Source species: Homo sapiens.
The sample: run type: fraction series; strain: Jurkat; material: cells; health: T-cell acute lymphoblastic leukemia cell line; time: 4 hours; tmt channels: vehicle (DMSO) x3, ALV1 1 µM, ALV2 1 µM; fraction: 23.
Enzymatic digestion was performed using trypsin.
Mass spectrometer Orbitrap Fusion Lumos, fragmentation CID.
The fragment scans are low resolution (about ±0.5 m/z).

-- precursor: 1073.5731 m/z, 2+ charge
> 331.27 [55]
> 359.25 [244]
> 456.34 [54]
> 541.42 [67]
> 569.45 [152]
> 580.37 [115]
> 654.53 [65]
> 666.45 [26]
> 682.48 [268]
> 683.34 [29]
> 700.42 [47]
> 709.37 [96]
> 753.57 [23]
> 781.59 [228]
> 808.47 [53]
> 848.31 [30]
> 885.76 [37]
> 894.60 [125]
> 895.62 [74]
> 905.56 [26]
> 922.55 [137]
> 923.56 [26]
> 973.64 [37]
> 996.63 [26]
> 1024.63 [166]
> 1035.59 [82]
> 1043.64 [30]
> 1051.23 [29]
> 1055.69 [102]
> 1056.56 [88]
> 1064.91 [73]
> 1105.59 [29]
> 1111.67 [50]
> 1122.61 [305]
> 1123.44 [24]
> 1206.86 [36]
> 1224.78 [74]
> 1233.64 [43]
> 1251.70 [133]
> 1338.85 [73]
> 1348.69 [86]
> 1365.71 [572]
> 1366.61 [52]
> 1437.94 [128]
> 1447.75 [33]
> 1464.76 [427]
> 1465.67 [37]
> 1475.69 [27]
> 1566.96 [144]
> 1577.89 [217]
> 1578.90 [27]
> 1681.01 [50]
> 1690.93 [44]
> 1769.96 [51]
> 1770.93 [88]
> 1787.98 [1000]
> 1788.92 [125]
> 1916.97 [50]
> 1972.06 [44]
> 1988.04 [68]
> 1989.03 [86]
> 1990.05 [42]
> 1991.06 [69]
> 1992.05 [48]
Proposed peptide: (+229.16)-EPLLVNESLNVENSGFR
Conf.: 99%
Alternatives: -
Formula: C91[13C]4H153N24[15N]O31
Calculated monoisotopic mass: 2145.1269 Da
Cleavages seen: 14 of 16
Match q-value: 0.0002
Protein's organism: Homo sapiens
Order not fixed by the main ion series: S14-F16
Identified fragments: 331.27 = a1 | 359.25 = b1 | 456.34 = b2 | 541.42 = a3 | 569.45 = b3 | 580.37 = y5 | 654.53 = a4 | 682.48 = b4 | 709.37 = y6 | 753.57 = a5 | 781.59 = b5 | 808.47 = y7 | 894.60 = y16^2+ | 895.62 = b6 | 905.56 = y8-17 | 922.55 = y8 | 923.56 = y8 13C | 996.63 = a7 | 1024.63 = b7 | 1035.59 = y9 | 1105.59 = y10-17 | 1111.67 = b8 | 1122.61 = y10 | 1123.44 = y10 13C | 1206.86 = b9-18 | 1224.78 = b9 | 1233.64 = y11-18 | 1251.70 = y11 | 1338.85 = b10 | 1348.69 = y12-17 | 1365.71 = y12 | 1366.61 = y12 13C | 1437.94 = b11 | 1447.75 = y13-17 | 1464.76 = y13 | 1465.67 = y13 13C | 1566.96 = b12 | 1577.89 = y14 | 1578.90 = y14 13C | 1681.01 = b13 | 1690.93 = y15 | 1769.96 = y16-18 | 1770.93 = y16-17 | 1787.98 = y16 | 1788.92 = y16 13C | 1972.06 = b16